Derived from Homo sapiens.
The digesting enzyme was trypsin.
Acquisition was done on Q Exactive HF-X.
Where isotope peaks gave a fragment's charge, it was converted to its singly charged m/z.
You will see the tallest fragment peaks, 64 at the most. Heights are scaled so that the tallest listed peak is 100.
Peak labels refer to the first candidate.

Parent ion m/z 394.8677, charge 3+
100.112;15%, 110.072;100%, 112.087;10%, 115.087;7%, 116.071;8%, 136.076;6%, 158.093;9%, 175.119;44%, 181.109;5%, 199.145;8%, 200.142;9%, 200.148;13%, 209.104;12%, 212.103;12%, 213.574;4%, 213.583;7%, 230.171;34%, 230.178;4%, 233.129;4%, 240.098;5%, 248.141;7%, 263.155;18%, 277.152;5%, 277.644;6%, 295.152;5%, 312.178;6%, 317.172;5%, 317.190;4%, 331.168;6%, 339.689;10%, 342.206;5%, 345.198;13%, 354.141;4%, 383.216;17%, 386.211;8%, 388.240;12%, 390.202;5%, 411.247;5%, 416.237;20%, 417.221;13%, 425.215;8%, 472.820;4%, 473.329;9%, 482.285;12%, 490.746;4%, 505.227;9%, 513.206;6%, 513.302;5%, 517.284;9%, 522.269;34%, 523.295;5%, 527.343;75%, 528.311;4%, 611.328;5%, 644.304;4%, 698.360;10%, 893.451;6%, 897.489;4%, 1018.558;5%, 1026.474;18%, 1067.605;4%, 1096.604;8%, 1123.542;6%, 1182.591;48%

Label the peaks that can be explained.
m/z 175.119: y1 +R
m/z 425.215: y3 +YS
m/z 522.269: y4 +P
m/z 339.689: y5²⁺ +R
m/z 390.202: b1 +(+229.16)-C(+57.02)
m/z 505.227: b2 +D
m/z 331.168: b3²⁺ +R
m/z 158.093: y1-NH3
m/z 644.304: b3-NH3
m/z 1182.591: parent
m/z 112.087: imm(R-NH3)
m/z 136.076: imm(Y)
m/z 230.171: tag ion

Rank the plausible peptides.
(+229.16)-C(+57.02)DRPYSR
Assignment confidence: probable
Also possible: none close

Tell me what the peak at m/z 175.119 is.
The identity of the m/z 175.119 peak is y1: the last residue (R), charge 1+.

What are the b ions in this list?
b1, b2 and b3.